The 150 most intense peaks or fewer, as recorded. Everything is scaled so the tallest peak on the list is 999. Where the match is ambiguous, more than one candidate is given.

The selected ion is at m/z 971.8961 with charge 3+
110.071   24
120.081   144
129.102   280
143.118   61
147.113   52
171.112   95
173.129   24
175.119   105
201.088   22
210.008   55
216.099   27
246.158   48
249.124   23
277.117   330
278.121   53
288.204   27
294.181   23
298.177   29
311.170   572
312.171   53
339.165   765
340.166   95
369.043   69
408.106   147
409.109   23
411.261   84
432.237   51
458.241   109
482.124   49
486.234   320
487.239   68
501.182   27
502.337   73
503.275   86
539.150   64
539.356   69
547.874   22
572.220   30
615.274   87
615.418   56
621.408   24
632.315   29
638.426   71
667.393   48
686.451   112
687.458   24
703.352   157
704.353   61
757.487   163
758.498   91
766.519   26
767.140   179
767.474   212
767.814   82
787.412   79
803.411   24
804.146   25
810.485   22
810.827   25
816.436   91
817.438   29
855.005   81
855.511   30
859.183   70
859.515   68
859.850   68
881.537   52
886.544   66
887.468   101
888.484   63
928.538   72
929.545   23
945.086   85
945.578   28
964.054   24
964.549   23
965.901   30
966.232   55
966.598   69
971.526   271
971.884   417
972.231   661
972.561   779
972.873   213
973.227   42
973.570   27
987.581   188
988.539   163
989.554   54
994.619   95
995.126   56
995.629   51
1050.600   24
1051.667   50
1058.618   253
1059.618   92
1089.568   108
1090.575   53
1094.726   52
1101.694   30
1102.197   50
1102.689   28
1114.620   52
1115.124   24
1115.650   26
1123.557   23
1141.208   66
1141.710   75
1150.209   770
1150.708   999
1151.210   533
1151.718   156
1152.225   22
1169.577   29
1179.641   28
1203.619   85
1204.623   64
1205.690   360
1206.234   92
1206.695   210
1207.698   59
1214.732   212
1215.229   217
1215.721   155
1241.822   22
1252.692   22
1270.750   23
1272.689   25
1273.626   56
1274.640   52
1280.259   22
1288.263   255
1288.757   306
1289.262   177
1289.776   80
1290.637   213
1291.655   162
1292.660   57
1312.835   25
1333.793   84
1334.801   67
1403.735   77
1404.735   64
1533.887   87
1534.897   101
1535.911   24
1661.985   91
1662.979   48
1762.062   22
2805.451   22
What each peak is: 120.081 = imm F | 175.119 = y1 | 201.088 = EA internal | 249.124 = FE-CO internal | 277.117 = FE internal | 278.121 = FE internal iso1 | 288.204 = y2 | 311.170 = a4 | 312.171 = a4 iso1 | 339.165 = b4 | 340.166 = b4 iso1 | 411.261 = PTIV internal | 458.241 = a5 | 486.234 = b5 | 487.239 = b5 iso1 | 502.337 = y4 | 539.356 = PTIVK internal | 615.274 = b6 | 615.418 = y5 | 638.426 = PTIVKV internal | 667.393 = y12++ | 686.451 = y6 | 687.458 = y6 iso1 | 757.487 = y7 | 855.005 = b16++ | 855.511 = b16++ iso1 | 886.544 = y8 | 928.538 = b17++ | 945.086 = y17++ | 964.054 = b18++ | 964.549 = b18++ iso1 | 965.901 = p-H2O+++ | 966.232 = p-H2O+++ iso1 | 987.581 = y9 | 994.619 = y18++ | 995.126 = y18++ iso1 | 995.629 = y18++ iso2 | 1058.618 = y10 | 1059.618 = y10 iso1 | 1101.694 = y20++ | 1102.197 = y20++ iso1 | 1114.620 = b21++ | 1115.124 = b21++ iso1 | 1141.208 = y21-H2O++ | 1141.710 = y21-H2O++ iso1 | 1150.209 = y21++ | 1150.708 = y21++ iso1 | 1151.210 = y21++ iso2 | 1151.718 = y21++ iso3 | 1205.690 = y11 | 1206.234 = y22-NH3++ | 1206.695 = y11 iso1 | 1207.698 = y11 iso2 | 1214.732 = y22++ | 1215.229 = y22++ iso1 | 1215.721 = y22++ iso2 | 1252.692 = b12 | 1288.263 = y23++ | 1288.757 = y23++ iso1 | 1289.262 = y23++ iso2 | 1333.793 = y12 | 1334.801 = y12 iso1 | 1533.887 = y14 | 1534.897 = y14 iso1 | 1535.911 = y14 iso2 | 1661.985 = y15 | 1662.979 = y15 iso1
Interpretation: [-17.0265]-QAGVFEPTIVKVKSLKFATEAAITILR
Reliability: firm
Formula: C136H225N33O37 | Explained intensity: 58% | Protein: T-complex protein 1 subunit alpha (TCP1, P17987) | Residues: 500-526 | Organism: Homo sapiens | Order not shown by the fragments: Q1-V4, T8-I9, K11-V12, S14-L15, T24-I25

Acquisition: Origin (species): Homo sapiens. The protein sample was treated with trypsin for digestion. How were the ions fragmented? By HCD.